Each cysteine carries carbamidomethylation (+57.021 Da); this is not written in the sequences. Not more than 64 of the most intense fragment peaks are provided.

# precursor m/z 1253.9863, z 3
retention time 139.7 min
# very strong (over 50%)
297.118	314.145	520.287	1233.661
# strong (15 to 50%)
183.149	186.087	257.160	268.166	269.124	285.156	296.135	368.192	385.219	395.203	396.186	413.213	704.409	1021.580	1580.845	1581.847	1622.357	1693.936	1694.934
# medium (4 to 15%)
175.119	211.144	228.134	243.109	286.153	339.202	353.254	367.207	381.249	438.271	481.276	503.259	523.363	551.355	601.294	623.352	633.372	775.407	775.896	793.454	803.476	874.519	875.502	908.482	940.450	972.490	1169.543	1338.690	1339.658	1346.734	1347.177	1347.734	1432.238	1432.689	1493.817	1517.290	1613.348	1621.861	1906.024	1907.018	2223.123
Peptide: no reliable match
Observed mass: 3758.937 Da

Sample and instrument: The sample originates from Mus musculus. Recorded for this sample: genotype: wild type; material: bladder; extract: integral membrane fraction (carbonate-extracted); time: adult. The enzyme used for digestion was trypsin.